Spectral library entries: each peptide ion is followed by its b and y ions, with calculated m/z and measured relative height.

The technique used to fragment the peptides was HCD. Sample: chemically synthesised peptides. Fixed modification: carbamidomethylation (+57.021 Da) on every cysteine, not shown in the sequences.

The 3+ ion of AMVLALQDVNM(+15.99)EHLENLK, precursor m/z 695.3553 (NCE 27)
Masse 147.113, Int. 140 "y1"; Masse 203.085, Int. 639 "b2"; Masse 260.197, Int. 60 "y2"; Masse 302.153, Int. 589 "b3"
Masse 374.240, Int. 80 "y3"; Masse 415.237, Int. 120 "b4"; Masse 486.274, Int. 180 "b5"; Masse 503.282, Int. 70 "y4"
Masse 572.277, Int. 50 "y9(2+)"; Masse 599.359, Int. 30 "b6"; Masse 616.366, Int. 50 "y5"; Masse 621.811, Int. 60 "y10(2+)"
Masse 679.324, Int. 260 "y11(2+)"; Masse 734.850, Int. 330 "b13(2+)"; Masse 743.354, Int. 430 "y12(2+)"; Masse 791.392, Int. 90 "b14(2+)"
Masse 799.896, Int. 799 "y13(2+)"; Masse 835.414, Int. 999 "y14(2+)"; Masse 882.468, Int. 40 "y7"; Masse 891.956, Int. 699 "y15(2+)"
Masse 941.512, Int. 300 "b9"; Masse 1029.503, Int. 40 "y8"; Masse 1143.546, Int. 90 "y9"; Masse 1357.642, Int. 70 "y11"

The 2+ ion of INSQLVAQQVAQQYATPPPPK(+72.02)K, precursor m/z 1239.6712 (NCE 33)
Masse 228.134, Int. 61 "b2"; Masse 315.166, Int. 25 "b3"; Masse 347.229, Int. 33 "y2"; Masse 443.225, Int. 141 "b4"
Masse 444.282, Int. 107 "y3"; Masse 541.334, Int. 455 "y4"; Masse 556.309, Int. 60 "b5"; Masse 638.387, Int. 235 "y5"
Masse 655.377, Int. 33 "b6"; Masse 726.414, Int. 29 "b7"; Masse 735.440, Int. 999 "y6"; Masse 836.488, Int. 67 "y7"
Masse 854.473, Int. 21 "b8"; Masse 907.525, Int. 34 "y8"; Masse 982.532, Int. 22 "b9"; Masse 1070.588, Int. 34 "y9"
Masse 1081.600, Int. 11 "b10"; Masse 1198.647, Int. 23 "y10"; Masse 1326.705, Int. 27 "y11"; Masse 1397.742, Int. 52 "y12"
Masse 1496.811, Int. 22 "y13"; Masse 1624.869, Int. 16 "y14"; Masse 1752.928, Int. 16 "y15"; Masse 1823.965, Int. 17 "y16"

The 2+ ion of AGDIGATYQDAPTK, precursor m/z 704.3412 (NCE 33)
Masse 129.066, Int. 120 "b2"; Masse 147.113, Int. 40 "y1"; Masse 244.093, Int. 999 "b3"; Masse 248.160, Int. 60 "y2"
Masse 345.213, Int. 500 "y3"; Masse 357.177, Int. 140 "b4"; Masse 414.198, Int. 70 "b5"; Masse 416.250, Int. 290 "y4"
Masse 485.235, Int. 50 "b6"; Masse 531.277, Int. 140 "y5"; Masse 586.283, Int. 20 "b7"; Masse 659.336, Int. 120 "y6"
Masse 749.346, Int. 10 "b8"; Masse 822.399, Int. 220 "y7"; Masse 923.447, Int. 330 "y8"; Masse 994.484, Int. 190 "y9"
Masse 1051.505, Int. 809 "y10"; Masse 1164.589, Int. 40 "y11"

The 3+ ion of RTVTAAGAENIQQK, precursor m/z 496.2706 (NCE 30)
Masse 147.113, Int. 250 "y1"; Masse 275.171, Int. 140 "y2"; Masse 300.677, Int. 190 "b6(2+)"; Masse 329.188, Int. 130 "b7(2+)"
Masse 357.224, Int. 30 "b3"; Masse 364.706, Int. 30 "b8(2+)"; Masse 380.203, Int. 20 "y6(2+)"; Masse 403.230, Int. 170 "y3"
Masse 458.272, Int. 130 "b4"; Masse 516.314, Int. 170 "y4"; Masse 529.309, Int. 919 "b5"; Masse 542.791, Int. 70 "b11(2+)"
Masse 600.346, Int. 380 "b6"; Masse 630.357, Int. 400 "y5"; Masse 657.368, Int. 999 "b7"; Masse 728.405, Int. 360 "b8"
Masse 759.400, Int. 350 "y6"; Masse 830.437, Int. 100 "y7"; Masse 857.448, Int. 140 "b9"; Masse 887.458, Int. 250 "y8"
Masse 958.495, Int. 60 "y9"; Masse 971.490, Int. 140 "b10"

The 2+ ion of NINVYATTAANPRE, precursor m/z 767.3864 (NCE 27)
Masse 228.134, Int. 430 "b2"; Masse 342.177, Int. 470 "b3"; Masse 401.214, Int. 230 "y3"; Masse 441.246, Int. 340 "b4"
Masse 515.257, Int. 150 "y4"; Masse 547.267, Int. 20 "y10(2+)"; Masse 586.294, Int. 190 "y5"; Masse 604.309, Int. 60 "b5"
Masse 657.331, Int. 190 "y6"; Masse 675.346, Int. 60 "b6"; Masse 758.379, Int. 280 "y7"; Masse 776.394, Int. 30 "b7"
Masse 859.427, Int. 410 "y8"; Masse 930.464, Int. 579 "y9"; Masse 948.479, Int. 20 "b9"; Masse 1019.516, Int. 20 "b10"
Masse 1093.527, Int. 999 "y10"; Masse 1192.596, Int. 170 "y11"; Masse 1306.639, Int. 290 "y12"

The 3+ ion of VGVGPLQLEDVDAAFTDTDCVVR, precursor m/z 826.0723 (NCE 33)
Masse 157.097, Int. 47 "b2"; Masse 175.119, Int. 343 "y1"; Masse 256.166, Int. 63 "b3"; Masse 274.187, Int. 77 "y2"
Masse 313.187, Int. 48 "b4"; Masse 373.256, Int. 50 "y3"; Masse 523.324, Int. 102 "b6"; Masse 533.286, Int. 353 "y4"
Masse 648.313, Int. 203 "y5"; Masse 651.382, Int. 207 "b7"; Masse 749.361, Int. 491 "y6"; Masse 764.466, Int. 145 "b8"
Masse 864.388, Int. 743 "y7"; Masse 893.509, Int. 134 "b9"; Masse 965.436, Int. 999 "y8"; Masse 1008.536, Int. 330 "b10"
Masse 1112.504, Int. 601 "y9"; Masse 1222.631, Int. 284 "b12"; Masse 1254.578, Int. 73 "y11"; Masse 1293.668, Int. 73 "b13"
Masse 1364.706, Int. 58 "b14"

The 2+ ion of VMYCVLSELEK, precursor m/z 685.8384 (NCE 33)
Masse 147.113, Int. 248 "y1"; Masse 231.116, Int. 571 "b2"; Masse 276.155, Int. 123 "y2"; Masse 389.239, Int. 180 "y3"
Masse 394.180, Int. 78 "b3"; Masse 489.252, Int. 36 "y8(2+)"; Masse 518.282, Int. 141 "y4"; Masse 554.210, Int. 38 "b4"
Masse 570.784, Int. 46 "y9(2+)"; Masse 605.314, Int. 532 "y5"; Masse 718.398, Int. 722 "y6"; Masse 766.363, Int. 23 "b6"
Masse 817.467, Int. 731 "y7"; Masse 977.497, Int. 787 "y8"; Masse 1140.561, Int. 999 "y9"; Masse 1271.601, Int. 171 "y10"

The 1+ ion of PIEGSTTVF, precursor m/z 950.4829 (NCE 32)
Masse 211.144, Int. 790 "b2"; Masse 340.187, Int. 999 "b3"; Masse 397.208, Int. 639 "b4"; Masse 484.240, Int. 349 "b5"
Masse 585.288, Int. 174 "b6"; Masse 686.336, Int. 174 "b7"; Masse 785.404, Int. 197 "b8"

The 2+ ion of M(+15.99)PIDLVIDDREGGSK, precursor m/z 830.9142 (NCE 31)
Masse 147.113, Int. 340 "y1"; Masse 245.095, Int. 210 "b2"; Masse 348.188, Int. 200 "y4"; Masse 358.180, Int. 430 "b3"
Masse 473.206, Int. 240 "b4"; Masse 477.230, Int. 210 "y5"; Masse 586.291, Int. 450 "b5"; Masse 633.331, Int. 250 "y6"
Masse 652.328, Int. 210 "y12(2+)"; Masse 748.358, Int. 729 "y7"; Masse 757.396, Int. 200 "y14(2+)"; Masse 863.385, Int. 569 "y8"
Masse 976.469, Int. 999 "y9"; Masse 1075.538, Int. 549 "y10"; Masse 1188.622, Int. 390 "y11"; Masse 1303.649, Int. 739 "y12"

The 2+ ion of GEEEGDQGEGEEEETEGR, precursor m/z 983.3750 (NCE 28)
Masse 187.071, Int. 320 "b2"; Masse 232.140, Int. 400 "y2"; Masse 316.114, Int. 250 "b3"; Masse 361.183, Int. 220 "y3"
Masse 445.157, Int. 100 "b4"; Masse 462.231, Int. 490 "y4"; Masse 591.273, Int. 300 "y5"; Masse 617.205, Int. 150 "b6"
Masse 720.316, Int. 280 "y6"; Masse 745.263, Int. 300 "b7"; Masse 802.285, Int. 110 "b8"; Masse 825.822, Int. 260 "y15(2+)"
Masse 849.358, Int. 430 "y7"; Masse 890.343, Int. 230 "y16(2+)"; Masse 931.328, Int. 120 "b9"; Masse 978.401, Int. 80 "y8"
Masse 1035.422, Int. 999 "y9"; Masse 1164.465, Int. 250 "y10"; Masse 1221.487, Int. 969 "y11"; Masse 1349.545, Int. 260 "y12"
Masse 1521.594, Int. 140 "y14"

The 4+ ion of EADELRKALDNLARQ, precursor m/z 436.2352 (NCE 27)
Masse 147.076, Int. 30 "y1"; Masse 187.611, Int. 20 "y3(2+)"; Masse 244.153, Int. 40 "y4(2+)"; Masse 303.178, Int. 300 "y2"
Masse 374.215, Int. 999 "y3"; Masse 433.261, Int. 30 "y11(3+)"; Masse 476.276, Int. 30 "y12(3+)"; Masse 487.299, Int. 110 "y4"
Masse 514.618, Int. 120 "y13(3+)"; Masse 532.622, Int. 30 "b14(3+)"; Masse 538.297, Int. 80 "y14(3+)"; Masse 571.296, Int. 20 "b10(2+)"
Masse 601.342, Int. 20 "y5"

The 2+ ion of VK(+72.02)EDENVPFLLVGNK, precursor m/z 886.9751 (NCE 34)
Masse 147.113, Int. 89 "y1"; Masse 261.156, Int. 95 "y2"; Masse 300.192, Int. 576 "b2"; Masse 318.177, Int. 428 "y3"
Masse 417.246, Int. 493 "y4"; Masse 429.234, Int. 189 "b3"; Masse 530.330, Int. 297 "y5"; Masse 544.261, Int. 70 "b4"
Masse 643.414, Int. 161 "y6"; Masse 673.304, Int. 70 "b5"; Masse 787.347, Int. 206 "b6"; Masse 790.482, Int. 58 "y7"
Masse 886.415, Int. 298 "b7"; Masse 887.535, Int. 999 "y8"; Masse 986.603, Int. 138 "y9"; Masse 1100.646, Int. 130 "y10"
Masse 1130.536, Int. 17 "b9"; Masse 1229.689, Int. 79 "y11"; Masse 1344.716, Int. 177 "y12"; Masse 1455.773, Int. 56 "b12"
Masse 1473.758, Int. 265 "y13"